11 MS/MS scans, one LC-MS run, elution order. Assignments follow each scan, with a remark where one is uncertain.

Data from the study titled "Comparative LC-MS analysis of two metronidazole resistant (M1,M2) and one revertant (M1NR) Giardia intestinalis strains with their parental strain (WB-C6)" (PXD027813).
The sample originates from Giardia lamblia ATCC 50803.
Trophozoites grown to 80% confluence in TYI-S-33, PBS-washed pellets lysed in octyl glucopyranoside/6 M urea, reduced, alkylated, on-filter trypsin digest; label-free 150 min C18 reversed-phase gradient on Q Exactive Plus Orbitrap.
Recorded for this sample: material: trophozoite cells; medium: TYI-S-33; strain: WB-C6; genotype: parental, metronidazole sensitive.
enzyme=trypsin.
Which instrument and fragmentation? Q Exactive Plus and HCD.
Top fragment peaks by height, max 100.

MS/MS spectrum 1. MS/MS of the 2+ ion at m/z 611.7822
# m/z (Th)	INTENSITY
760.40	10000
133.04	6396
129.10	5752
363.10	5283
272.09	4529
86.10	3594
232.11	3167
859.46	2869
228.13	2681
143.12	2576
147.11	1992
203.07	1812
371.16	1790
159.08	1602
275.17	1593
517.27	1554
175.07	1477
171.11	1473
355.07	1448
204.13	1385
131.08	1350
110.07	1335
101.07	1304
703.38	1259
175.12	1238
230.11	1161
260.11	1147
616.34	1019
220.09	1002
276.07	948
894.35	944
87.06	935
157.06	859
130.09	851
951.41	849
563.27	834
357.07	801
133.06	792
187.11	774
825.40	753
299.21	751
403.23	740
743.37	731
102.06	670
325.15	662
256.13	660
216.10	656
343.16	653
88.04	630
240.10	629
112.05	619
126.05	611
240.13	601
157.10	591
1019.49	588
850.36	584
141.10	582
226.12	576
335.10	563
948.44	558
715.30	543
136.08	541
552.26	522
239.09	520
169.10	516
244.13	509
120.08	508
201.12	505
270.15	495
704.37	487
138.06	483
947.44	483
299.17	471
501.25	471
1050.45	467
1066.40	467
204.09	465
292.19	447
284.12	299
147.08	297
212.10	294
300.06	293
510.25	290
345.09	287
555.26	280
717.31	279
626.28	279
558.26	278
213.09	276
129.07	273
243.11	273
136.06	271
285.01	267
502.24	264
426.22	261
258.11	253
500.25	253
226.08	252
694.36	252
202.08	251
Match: SDC[Carbamidomethyl]VGSVNQAGK isolated at M+1
Match probability: 99%
Other candidates: nothing close
Interpreted peaks: imm. N at 87.06, imm. D at 88.04, imm. Q at 101.07, y1-18 at 129.10, y1-17 at 130.09, imm. C(cam) at 133.04, y1 at 147.11, a2 at 175.07, y2-17 at 187.11, b2 at 203.07, y2 at 204.13, VGS-18 internal at 226.12, VGS internal at 244.13, y3 at 275.17, a3 at 335.10, b3-18 at 345.09, b3 at 363.10, y4 at 403.23, y5-17 at 500.25, y10-18^2+ at 501.25, y10^2+ at 510.25, y5 at 517.27, y6 at 616.34, y7 at 703.38, y8-17 at 743.37, y8 at 760.40, y9 at 859.46, y10 at 1019.49

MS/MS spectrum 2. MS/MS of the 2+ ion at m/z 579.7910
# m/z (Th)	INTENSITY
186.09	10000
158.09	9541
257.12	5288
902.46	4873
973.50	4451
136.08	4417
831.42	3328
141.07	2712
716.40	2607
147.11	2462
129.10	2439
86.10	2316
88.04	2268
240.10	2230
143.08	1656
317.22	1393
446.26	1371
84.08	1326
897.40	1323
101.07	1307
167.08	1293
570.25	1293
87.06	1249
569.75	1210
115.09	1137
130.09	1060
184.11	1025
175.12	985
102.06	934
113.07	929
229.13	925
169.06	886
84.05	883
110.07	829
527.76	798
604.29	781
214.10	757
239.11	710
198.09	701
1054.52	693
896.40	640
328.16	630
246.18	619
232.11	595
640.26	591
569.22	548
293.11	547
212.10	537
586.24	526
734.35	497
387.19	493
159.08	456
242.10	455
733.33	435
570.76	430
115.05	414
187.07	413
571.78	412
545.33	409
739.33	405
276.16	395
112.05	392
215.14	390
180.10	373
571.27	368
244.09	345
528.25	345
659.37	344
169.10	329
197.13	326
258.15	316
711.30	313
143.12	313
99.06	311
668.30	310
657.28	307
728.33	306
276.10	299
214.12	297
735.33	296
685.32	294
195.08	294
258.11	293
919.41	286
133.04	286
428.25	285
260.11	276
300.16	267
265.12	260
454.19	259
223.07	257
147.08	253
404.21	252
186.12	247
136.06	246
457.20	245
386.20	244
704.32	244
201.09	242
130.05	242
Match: NAAADGNVEAVK
Match probability: 99%
Other candidates: nothing close
Interpreted peaks: imm. E-18 at 84.05, imm. K-17 at 84.08, a1 at 87.06, imm. D at 88.04, imm. E at 102.06, AA-28 internal at 115.09, y1-18 at 129.10, y1-17 at 130.09, AA internal at 143.08, y1 at 147.11, a2 at 158.09, AD-28 internal at 159.08, b2-17 at 169.06, b2 at 186.09, NV-28 internal at 186.12, AD internal at 187.07, EA internal at 201.09, NV internal at 214.12, a3 at 229.13, b3-18 at 239.11, b3-17 at 240.10, ADG internal at 244.09, y2 at 246.18, b3 at 257.12, AAD internal at 258.11, VEA internal at 300.16, y3 at 317.22, b4 at 328.16, y4-18 at 428.25, y4 at 446.26, y5 at 545.33, y6 at 659.37, y7 at 716.40, y8 at 831.42, y9 at 902.46, y10 at 973.50

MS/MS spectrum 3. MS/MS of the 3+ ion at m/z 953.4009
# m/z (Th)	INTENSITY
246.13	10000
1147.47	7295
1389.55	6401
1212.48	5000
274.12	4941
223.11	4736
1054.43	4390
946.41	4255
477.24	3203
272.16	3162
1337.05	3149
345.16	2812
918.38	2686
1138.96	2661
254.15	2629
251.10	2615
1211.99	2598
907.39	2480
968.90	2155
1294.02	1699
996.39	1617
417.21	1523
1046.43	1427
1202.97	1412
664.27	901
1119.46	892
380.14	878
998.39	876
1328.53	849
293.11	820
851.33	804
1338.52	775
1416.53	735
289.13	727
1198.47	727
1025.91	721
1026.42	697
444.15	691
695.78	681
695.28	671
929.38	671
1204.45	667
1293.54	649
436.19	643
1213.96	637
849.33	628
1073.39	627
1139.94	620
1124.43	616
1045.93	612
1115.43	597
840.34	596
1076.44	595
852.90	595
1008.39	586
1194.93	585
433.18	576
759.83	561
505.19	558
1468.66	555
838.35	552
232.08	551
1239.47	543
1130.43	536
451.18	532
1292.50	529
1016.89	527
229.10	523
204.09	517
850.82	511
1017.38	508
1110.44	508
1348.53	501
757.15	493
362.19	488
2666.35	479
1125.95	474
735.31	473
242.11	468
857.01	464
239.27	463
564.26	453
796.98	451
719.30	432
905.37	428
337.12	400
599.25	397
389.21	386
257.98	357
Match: ALSYEGEGNTGTC[Carbamidomethyl]KPGC[Carbamidomethyl]EPNANNC[Carbamidomethyl]EK isolated at M+1
Match probability: 99%
Other candidates: nothing close
Interpreted peaks: SY-28 internal at 223.11, SY internal at 251.10, b3-18 at 254.15, b3 at 272.16, C[Carbamidomethyl]K internal at 289.13, YE internal at 293.11, SYE internal at 380.14, b4-18 at 417.21, y3 at 436.19, PGC[Carbamidomethyl]E internal at 444.15, b5 at 564.26, y5 at 664.27, y12^2+ at 695.28, y12^2+ isotope at 695.78, y6 at 735.31, y16^2+ at 918.38, y8-17 at 929.38, y8 at 946.41, y17^2+ at 968.90, y18^2+ at 1025.91, y19-17^2+ at 1045.93, y19-17^2+ isotope at 1046.43, y19^2+ at 1054.43, y20-17^2+ at 1110.44, y21-17^2+ at 1138.96, y21^2+ at 1147.47, b23-17^2+ at 1202.97, y22^2+ at 1211.99, y11 at 1292.50, y23^2+ at 1293.54, y24-17^2+ at 1328.53, y24^2+ at 1337.05, y12 at 1389.55, b14 at 1468.66

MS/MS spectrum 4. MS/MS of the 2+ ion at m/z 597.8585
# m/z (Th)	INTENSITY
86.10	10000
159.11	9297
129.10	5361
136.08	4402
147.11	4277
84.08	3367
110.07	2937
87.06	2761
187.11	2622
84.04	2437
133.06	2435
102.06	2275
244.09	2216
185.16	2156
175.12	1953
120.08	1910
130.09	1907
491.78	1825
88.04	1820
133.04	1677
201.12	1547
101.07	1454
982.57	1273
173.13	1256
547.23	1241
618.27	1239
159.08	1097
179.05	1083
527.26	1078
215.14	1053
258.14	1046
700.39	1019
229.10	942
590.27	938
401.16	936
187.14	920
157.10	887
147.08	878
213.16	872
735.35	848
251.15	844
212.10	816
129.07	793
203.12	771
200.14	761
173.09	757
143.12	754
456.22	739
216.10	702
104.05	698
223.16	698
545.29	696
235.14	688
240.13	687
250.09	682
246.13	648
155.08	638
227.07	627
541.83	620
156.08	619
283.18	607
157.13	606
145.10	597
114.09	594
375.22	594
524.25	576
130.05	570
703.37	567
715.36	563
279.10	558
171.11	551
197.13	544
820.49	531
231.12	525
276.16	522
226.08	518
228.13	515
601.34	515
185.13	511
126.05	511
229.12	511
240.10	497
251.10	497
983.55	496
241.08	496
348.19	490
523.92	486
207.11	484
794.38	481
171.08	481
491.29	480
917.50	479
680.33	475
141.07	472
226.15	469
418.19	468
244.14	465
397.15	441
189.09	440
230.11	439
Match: IVGPKPLDVEK
Match probability: 70%
Other candidates: anything else (confidence 30%)
Interpreted peaks: imm. E-18 at 84.04, imm. K-17 at 84.08, imm. L/I at 86.10, imm. D at 88.04, imm. E at 102.06, y1-18 at 129.10, y1-17 at 130.09, y1 at 147.11, a2 at 185.16, b2 at 213.16, y2-18 at 258.14, y2 at 276.16, GPK internal at 283.18, y3 at 375.22, y9^2+ at 491.78, y6 at 700.39, b8 at 820.49, y9 at 982.57

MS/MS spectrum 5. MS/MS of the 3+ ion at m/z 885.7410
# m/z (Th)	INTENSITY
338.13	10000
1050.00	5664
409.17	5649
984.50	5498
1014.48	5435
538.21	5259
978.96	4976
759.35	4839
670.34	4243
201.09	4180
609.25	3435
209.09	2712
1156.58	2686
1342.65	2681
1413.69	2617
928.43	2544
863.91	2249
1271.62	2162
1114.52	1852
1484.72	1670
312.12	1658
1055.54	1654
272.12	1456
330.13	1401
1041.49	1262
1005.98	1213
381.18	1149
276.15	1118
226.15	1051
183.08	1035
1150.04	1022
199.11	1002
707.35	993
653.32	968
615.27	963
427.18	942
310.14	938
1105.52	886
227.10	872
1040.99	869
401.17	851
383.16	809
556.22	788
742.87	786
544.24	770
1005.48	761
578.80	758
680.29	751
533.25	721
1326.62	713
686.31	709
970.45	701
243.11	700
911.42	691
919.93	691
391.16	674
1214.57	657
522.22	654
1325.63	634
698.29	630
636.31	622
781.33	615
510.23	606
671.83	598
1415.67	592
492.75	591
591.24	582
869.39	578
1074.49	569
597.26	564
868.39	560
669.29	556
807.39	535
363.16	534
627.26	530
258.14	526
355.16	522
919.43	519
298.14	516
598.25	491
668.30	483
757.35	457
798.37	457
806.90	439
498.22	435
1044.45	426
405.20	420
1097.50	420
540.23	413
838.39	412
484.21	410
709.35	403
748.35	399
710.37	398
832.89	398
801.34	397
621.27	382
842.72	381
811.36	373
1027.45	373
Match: EPEAEAATENQAAADTAPKPEQEEK isolated at M+1
Match probability: 99%
Other candidates: nothing close
Interpreted peaks: EA-18 internal at 183.08, a2 at 199.11, EA internal at 201.09, b2-18 at 209.09, PK internal at 226.15, b2 at 227.10, NQ internal at 243.11, y2-18 at 258.14, AEA internal at 272.12, y2 at 276.15, PEA internal at 298.14, EAE-18 internal at 312.12, EAE internal at 330.13, b3-18 at 338.13, PEQ internal at 355.16, EAEA internal at 401.17, y3 at 405.20, b4-18 at 409.17, b4 at 427.18, PEQE internal at 484.21, y8^2+ at 492.75, PEAEA internal at 498.22, y4 at 533.25, b5-18 at 538.21, b5 at 556.22, y10^2+ at 578.80, b6-18 at 609.25, b6 at 627.26, y11^2+ at 636.31, y12^2+ at 671.83, b7-18 at 680.29, b7 at 698.29, y13^2+ at 707.35, PKPEQE internal at 709.35, y14^2+ at 742.87, y6 at 759.35, b8-18 at 781.33, y15^2+ at 806.90, y16^2+ at 863.91, y17-18^2+ at 919.43, y17-17^2+ at 919.93, y17^2+ at 928.43, y18-17^2+ at 970.45, y18^2+ at 978.96, y8 at 984.50, y19-18^2+ at 1005.48, y19-17^2+ at 1005.98, y19^2+ at 1014.48, y20-18^2+ at 1040.99, y20-17^2+ at 1041.49, y20^2+ at 1050.00, y9 at 1055.54, y21-18^2+ at 1105.52, y21^2+ at 1114.52, y22^2+ at 1150.04, y10 at 1156.58, y23^2+ at 1214.57, y11 at 1271.62, y12-17 at 1325.63, y12-17 isotope at 1326.62, y12 at 1342.65, y13 at 1413.69, y14 at 1484.72

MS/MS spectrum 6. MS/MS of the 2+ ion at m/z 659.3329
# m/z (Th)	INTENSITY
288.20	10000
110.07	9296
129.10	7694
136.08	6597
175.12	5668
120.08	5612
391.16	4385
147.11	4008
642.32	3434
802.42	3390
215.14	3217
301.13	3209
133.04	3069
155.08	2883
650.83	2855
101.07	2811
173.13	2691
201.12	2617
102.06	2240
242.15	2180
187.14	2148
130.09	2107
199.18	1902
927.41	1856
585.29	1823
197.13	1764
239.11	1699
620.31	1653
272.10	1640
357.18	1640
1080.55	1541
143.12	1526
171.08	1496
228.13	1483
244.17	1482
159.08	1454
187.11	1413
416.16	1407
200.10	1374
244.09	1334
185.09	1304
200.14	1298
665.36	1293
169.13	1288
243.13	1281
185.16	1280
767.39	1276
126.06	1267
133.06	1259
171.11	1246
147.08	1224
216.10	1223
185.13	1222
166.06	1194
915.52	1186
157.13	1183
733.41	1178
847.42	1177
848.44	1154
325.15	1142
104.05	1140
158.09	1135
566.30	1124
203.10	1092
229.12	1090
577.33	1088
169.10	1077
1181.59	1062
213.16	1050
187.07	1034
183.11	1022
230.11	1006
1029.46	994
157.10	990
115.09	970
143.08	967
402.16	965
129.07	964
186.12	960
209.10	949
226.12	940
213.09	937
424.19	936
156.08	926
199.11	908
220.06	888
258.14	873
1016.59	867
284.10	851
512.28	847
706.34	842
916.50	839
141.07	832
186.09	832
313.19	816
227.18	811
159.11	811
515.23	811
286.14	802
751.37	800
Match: GTDQIHVYDLR isolated at M+1
Match probability: 99%
Other candidates: nothing close
Interpreted peaks: imm. Q at 101.07, imm. H at 110.07, imm. Y at 136.08, b2-18 at 141.07, y1-17 at 158.09, b2 at 159.08, y1 at 175.12, y2 at 288.20, b4 at 402.16, b9^2+ at 515.23, y4 at 566.30, y5 at 665.36, b7 at 751.37, y6 at 802.42, b9 at 1029.46

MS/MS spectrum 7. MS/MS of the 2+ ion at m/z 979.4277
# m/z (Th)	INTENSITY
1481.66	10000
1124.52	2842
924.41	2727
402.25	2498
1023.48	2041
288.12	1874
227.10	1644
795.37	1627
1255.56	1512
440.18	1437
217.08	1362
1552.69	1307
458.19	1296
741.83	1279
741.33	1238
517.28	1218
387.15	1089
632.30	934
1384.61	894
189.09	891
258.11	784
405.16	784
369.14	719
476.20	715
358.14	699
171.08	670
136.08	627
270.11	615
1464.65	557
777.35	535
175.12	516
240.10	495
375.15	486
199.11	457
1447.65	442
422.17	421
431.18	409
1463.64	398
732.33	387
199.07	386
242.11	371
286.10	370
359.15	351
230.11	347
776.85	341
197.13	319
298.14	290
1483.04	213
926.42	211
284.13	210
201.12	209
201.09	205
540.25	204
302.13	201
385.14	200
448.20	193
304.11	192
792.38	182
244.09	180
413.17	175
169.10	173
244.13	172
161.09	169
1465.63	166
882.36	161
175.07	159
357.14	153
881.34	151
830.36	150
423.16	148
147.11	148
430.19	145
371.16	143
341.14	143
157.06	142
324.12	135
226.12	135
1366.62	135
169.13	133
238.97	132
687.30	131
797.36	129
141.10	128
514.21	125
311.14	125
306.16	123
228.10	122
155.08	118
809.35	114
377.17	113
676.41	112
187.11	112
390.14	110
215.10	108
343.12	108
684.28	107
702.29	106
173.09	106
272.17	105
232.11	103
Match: TSSEAPEMTVEYDDGGLR isolated at M+1
Match probability: 99%
Other candidates: nothing close
Interpreted peaks: imm. Y at 136.08, AP-28 internal at 141.10, SS-18 internal at 157.06, a2 at 161.09, AP internal at 169.10, b2-18 at 171.08, EA-28 internal at 173.09, SS internal at 175.07, y1 at 175.12, b2 at 189.09, SE-18 internal at 199.07, PE-28 internal at 199.11, EA internal at 201.09, TV internal at 201.12, SE internal at 217.08, PE internal at 227.10, b3-18 at 258.11, SEA-18 internal at 270.11, SSE-18 internal at 286.10, SEA internal at 288.12, EAP internal at 298.14, SSE internal at 304.11, PEM internal at 358.14, SSEA internal at 375.15, a4 at 377.17, b4-18 at 387.15, y4 at 402.25, b4 at 405.16, a5 at 448.20, b5-18 at 458.19, b5 at 476.20, y5 at 517.28, y6 at 632.30, b7-18 at 684.28, PEMTVE internal at 687.30, b7 at 702.29, y13-18^2+ at 732.33, y13^2+ at 741.33, y13^2+ isotope at 741.83, y14^2+ at 776.85, y7-18 at 777.35, y7 at 795.37, y8 at 924.41, y9 at 1023.48, y10 at 1124.52, y11 at 1255.56, y12 at 1384.61, y13-18 at 1463.64, y13-18 isotope at 1464.65, y13 at 1481.66, y14 at 1552.69

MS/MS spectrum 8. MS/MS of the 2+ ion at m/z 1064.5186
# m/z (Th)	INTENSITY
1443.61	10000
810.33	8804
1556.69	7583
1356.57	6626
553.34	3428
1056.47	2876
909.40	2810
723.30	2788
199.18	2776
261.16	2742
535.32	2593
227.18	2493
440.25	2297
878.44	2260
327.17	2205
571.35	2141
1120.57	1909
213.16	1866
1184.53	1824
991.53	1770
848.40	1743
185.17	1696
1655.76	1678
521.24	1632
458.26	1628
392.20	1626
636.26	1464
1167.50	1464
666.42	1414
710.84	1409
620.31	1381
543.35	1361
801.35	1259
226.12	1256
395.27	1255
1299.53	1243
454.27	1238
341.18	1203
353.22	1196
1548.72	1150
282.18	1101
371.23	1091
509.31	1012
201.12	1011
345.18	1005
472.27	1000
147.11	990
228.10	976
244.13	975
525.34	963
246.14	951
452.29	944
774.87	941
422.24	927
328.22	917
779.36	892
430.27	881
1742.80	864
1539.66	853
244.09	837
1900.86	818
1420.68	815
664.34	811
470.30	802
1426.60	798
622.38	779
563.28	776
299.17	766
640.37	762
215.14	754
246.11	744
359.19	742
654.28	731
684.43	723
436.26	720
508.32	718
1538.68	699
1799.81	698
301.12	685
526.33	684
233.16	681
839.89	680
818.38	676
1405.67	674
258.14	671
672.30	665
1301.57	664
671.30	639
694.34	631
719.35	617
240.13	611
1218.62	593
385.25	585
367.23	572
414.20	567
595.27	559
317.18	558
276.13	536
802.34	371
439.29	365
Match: LLTGSVLSGDQFVSSDEMNK isolated at M+1
Match probability: 99%
Other candidates: nothing close
Interpreted peaks: y1 at 147.11, VL-28 internal at 185.17, a2 at 199.18, LS internal at 201.12, VL internal at 213.16, LT internal at 215.14, b2 at 227.18, TGS-18 internal at 228.10, LSG-18 internal at 240.13, DQ internal at 244.09, y2-17 at 244.13, TGS internal at 246.11, LSG internal at 258.14, y2 at 261.16, QF internal at 276.13, GDQ internal at 301.12, b3 at 328.22, TGSV internal at 345.18, LTGS internal at 359.19, b4-18 at 367.23, b4 at 385.25, y3 at 392.20, b5-18 at 454.27, b5 at 472.27, y4 at 521.24, a6 at 543.35, b6-18 at 553.34, b6 at 571.35, y5 at 636.26, b7-18 at 666.42, b7 at 684.43, y6 at 723.30, y7 at 810.33, y8 at 909.40, y9 at 1056.47, y10-17 at 1167.50, y10 at 1184.53, y12 at 1356.57, y13 at 1443.61, y14-18 at 1538.68, y14-17 at 1539.66, y14 at 1556.69, y15 at 1655.76, y16 at 1742.80, y17 at 1799.81, y18 at 1900.86

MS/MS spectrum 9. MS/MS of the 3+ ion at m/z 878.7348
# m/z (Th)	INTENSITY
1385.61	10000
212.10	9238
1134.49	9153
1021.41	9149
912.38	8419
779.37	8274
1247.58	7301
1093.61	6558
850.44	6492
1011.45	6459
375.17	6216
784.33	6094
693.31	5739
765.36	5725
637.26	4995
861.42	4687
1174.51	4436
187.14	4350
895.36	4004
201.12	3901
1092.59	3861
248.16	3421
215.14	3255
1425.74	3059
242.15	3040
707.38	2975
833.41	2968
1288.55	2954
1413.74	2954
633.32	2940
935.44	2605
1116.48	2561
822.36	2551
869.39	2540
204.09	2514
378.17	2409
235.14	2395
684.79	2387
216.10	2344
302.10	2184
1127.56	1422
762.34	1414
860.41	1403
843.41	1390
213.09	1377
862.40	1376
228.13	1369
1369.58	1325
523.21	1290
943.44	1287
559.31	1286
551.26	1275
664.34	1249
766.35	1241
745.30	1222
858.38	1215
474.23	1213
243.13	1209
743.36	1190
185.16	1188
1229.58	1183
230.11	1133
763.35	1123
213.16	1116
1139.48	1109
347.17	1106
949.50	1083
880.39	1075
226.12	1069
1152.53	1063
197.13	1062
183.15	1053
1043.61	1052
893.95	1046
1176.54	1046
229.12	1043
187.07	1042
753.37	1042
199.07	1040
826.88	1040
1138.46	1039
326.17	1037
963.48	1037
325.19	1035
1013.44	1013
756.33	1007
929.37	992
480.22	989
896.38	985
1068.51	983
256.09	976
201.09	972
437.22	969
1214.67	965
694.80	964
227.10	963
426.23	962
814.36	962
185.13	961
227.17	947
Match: DGEAEKDFEILPNYVQFNC[Carbamidomethyl]DTK isolated at M+2
Match probability: 99%
Other candidates: nothing close
Interpreted peaks: y2 at 248.16, b3 at 302.10, LPN internal at 325.19, PNY internal at 375.17, y4 at 523.21, y5 at 637.26, y11-17^2+ at 684.79, y11^2+ at 693.31, b7 at 745.30, y6 at 784.33, y14-17^2+ at 862.40, y7-17 at 895.36, y7 at 912.38, y15-18^2+ at 935.44, y8 at 1011.45, b9 at 1021.41, b10-18 at 1116.48, b10 at 1134.49, y9 at 1174.51, b11-18 at 1229.58, b11 at 1247.58, y10 at 1288.55, y11 at 1385.61

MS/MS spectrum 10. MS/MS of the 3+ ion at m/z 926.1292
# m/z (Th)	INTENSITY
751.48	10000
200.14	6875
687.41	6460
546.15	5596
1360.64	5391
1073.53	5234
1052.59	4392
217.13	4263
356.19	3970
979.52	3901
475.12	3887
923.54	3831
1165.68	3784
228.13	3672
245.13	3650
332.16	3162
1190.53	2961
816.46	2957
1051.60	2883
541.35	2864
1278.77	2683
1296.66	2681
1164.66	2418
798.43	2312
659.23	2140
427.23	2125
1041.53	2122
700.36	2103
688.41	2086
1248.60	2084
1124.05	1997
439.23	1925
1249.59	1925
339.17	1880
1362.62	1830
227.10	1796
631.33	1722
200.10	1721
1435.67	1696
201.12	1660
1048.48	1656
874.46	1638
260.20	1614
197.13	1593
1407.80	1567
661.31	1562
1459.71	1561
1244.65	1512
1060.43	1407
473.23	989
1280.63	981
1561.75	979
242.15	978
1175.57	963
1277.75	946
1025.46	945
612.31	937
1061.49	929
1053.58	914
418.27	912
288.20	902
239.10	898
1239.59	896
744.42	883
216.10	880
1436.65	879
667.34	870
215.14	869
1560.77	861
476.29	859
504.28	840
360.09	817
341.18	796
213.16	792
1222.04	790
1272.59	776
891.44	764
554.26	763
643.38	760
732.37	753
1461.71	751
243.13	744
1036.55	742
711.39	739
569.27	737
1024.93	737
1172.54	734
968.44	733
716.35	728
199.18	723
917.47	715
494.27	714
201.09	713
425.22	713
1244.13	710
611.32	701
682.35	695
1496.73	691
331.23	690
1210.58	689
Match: NLQATTPLNNFTVGIEDDVTHM[Oxidation]SLK isolated at M+2
Match probability: 99%
Other candidates: nothing close
Interpreted peaks: a2 at 200.14, b2 at 228.13, y2 at 260.20, b3-17 at 339.17, b3 at 356.19, b4 at 427.23, PLNN internal at 439.23, y4 at 494.27, b6-18 at 611.32, y5 at 631.33, y6 at 732.37, y19-64^2+ at 1041.53, y9 at 1061.49, y19^2+ at 1073.53, y20^2+ at 1124.05, y10-18 at 1172.54, y10 at 1190.53, b23-17^2+ at 1249.59, y12 at 1360.64, y13 at 1459.71, y14 at 1560.77

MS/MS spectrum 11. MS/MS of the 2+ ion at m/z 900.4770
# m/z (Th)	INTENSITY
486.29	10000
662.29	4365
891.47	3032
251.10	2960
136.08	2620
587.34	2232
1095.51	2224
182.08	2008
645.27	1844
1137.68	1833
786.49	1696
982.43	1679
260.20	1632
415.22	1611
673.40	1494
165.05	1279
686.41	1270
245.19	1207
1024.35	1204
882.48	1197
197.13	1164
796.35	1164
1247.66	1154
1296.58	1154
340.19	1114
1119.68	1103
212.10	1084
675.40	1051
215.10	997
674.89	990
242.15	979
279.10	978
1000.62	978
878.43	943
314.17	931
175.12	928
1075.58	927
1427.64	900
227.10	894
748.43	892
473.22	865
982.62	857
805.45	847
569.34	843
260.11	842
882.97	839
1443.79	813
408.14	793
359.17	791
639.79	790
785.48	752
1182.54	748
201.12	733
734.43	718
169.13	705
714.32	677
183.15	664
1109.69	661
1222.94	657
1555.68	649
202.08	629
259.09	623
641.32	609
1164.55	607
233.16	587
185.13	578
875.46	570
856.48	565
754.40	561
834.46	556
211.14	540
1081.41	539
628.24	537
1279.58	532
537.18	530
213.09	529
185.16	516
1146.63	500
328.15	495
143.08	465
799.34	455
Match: AAVDPVTASIENAVLSSR
Match probability: 85%
Other candidates: anything else (confidence 15%)
Interpreted peaks: b2 at 143.08, y1 at 175.12, b3 at 242.15, y8 at 875.46, prec-18^2+ at 891.47, y10 at 1075.58, y11 at 1146.63, y12 at 1247.66, y14 at 1443.79